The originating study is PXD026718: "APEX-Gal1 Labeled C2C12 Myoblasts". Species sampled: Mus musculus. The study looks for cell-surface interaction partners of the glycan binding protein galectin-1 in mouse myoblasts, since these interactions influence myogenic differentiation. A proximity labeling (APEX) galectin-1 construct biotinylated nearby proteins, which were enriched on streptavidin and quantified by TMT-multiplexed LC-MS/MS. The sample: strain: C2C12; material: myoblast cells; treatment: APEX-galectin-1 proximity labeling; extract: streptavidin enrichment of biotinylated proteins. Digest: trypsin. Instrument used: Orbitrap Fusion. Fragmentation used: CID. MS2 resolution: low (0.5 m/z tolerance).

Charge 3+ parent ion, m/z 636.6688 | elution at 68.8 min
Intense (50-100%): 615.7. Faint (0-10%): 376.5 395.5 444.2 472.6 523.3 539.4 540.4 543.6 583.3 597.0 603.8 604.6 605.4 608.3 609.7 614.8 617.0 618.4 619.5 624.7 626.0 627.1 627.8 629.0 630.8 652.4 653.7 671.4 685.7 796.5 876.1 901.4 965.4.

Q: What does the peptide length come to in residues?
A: Peptide length = 13 residues.

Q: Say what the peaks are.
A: y4^2+ = 395.5; y6^2+ = 472.6; y2 = 539.4; y2 iso1 = 540.4; b10^2+ = 629.0; y3 = 652.4; b11^2+ = 685.7; b7 = 965.4

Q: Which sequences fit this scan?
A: [TMT6plex]-STM[Oxidation]PSSEGPHIYK[TMT6plex] - almost certain, 98%

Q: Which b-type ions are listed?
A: b7, b10 and b11.

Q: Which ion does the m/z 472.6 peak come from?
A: It is y6^2+ at m/z 472.6: the last 6 residues (GPHIYK), charge 2+.

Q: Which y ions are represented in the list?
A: y2, y3, y4 and y6.

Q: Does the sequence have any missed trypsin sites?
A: None present.